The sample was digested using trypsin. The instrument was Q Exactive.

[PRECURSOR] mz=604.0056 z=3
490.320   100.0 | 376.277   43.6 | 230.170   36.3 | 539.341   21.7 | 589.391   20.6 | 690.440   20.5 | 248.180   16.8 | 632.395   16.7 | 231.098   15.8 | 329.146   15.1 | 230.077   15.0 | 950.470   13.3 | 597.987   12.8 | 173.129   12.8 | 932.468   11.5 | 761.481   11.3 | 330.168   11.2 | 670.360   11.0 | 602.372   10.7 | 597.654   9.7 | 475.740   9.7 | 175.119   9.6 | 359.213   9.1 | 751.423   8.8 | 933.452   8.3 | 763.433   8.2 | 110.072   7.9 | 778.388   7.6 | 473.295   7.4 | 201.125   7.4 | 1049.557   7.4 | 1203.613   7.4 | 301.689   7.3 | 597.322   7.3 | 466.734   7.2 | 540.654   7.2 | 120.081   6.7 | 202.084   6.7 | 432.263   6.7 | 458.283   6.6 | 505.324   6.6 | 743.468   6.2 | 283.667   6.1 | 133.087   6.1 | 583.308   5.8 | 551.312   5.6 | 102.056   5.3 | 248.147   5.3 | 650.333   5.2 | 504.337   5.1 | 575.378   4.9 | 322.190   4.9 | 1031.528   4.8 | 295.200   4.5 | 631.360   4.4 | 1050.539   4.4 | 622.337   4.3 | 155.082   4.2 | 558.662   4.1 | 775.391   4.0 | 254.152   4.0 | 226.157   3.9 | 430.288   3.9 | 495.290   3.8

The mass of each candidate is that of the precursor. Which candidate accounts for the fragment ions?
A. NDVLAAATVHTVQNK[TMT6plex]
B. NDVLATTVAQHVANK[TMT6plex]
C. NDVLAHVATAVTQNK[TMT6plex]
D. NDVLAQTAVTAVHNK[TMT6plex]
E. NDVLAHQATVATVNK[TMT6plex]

Candidate E: NDVLAHQATVATVNK[TMT6plex]. The matched b and y ions number 4 for A, 4 for B, 5 for C, 4 for D and 13 for E.

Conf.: very strong
Fragment ions:
mz,ion
490.320,y2
376.277,y1
230.170,cleaved tag
589.391,y3
690.440,y4
329.146,b3
230.077,b2
950.470,b9
173.129,int. TV-CO
932.468,b9-H2O
761.481,y5
475.740,b9^2+
933.452,b9-NH3
110.072,immonium H
778.388,b7
473.295,y2-NH3
201.125,int. TV
1049.557,b10
1203.613,b12-H2O
466.734,b9-H2O^2+
202.084,a2
743.468,y5-H2O
650.333,b6
322.190,int. LAH
1031.528,b10-H2O
295.200,y3^2+
622.337,a6